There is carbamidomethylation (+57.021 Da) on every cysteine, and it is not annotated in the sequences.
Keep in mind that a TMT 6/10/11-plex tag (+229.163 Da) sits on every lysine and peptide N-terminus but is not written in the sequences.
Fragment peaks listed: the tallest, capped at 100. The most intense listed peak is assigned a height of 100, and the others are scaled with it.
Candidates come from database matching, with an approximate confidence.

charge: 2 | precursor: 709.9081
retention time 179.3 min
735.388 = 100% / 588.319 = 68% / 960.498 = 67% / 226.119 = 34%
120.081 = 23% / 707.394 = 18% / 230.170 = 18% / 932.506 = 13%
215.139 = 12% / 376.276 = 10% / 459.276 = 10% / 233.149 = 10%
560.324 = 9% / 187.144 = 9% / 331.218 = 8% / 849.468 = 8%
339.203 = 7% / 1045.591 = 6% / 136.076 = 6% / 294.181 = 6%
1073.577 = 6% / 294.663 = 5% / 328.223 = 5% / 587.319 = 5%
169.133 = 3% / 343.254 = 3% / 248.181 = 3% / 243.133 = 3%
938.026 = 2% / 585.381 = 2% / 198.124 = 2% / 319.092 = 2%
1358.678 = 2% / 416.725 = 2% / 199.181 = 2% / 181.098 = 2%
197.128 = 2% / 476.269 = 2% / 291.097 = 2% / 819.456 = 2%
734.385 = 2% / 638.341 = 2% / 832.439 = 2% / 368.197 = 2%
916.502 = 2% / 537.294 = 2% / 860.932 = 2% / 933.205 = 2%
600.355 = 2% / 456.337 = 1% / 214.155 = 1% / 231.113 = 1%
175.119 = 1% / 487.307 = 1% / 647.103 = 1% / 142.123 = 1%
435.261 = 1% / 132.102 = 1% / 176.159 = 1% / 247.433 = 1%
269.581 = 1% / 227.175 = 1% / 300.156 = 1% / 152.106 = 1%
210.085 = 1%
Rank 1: TQEFPQILTL
Posterior probability: 99%
Alternatives: none
Elemental formula: C63[13C]4H108N13[15N]O19
Precursor error: -0.2 ppm
Cleavages seen: 9 of 9
Organism: Homo sapiens
Peptide ends: one end was not made by the enzyme
Order not fixed by the main ion series: none
Fragment assignments: 132.102 = y1; 233.149 = y2; 331.218 = b1; 459.276 = b2; 588.319 = b3; 735.388 = b4; 832.439 = b5; 960.498 = b6; 1073.577 = b7; 215.139 = y2-18; 328.223 = y3-18; 560.324 = a3; 707.394 = a4; 932.506 = a6; 1045.591 = a7; 198.124 = PQ-28 internal; 199.181 = IL-28 internal; 226.119 = PQ internal; 227.175 = IL internal; 339.203 = PQI internal; 120.081 = immonium F; 230.170 = intact tag

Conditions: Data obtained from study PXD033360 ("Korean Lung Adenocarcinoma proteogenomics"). The sample was sourced from Homo sapiens. Conditions of this sample: material: lung tissue; clinical group: never-smoker lung adenocarcinoma without EGFR or ALK alteration; extract: tryptic peptides, high-pH reversed-phase fraction, global proteome; fraction: 22. The peptides result from digestion with trypsin. Fragmentation by HCD; spectra measured on Q Exactive.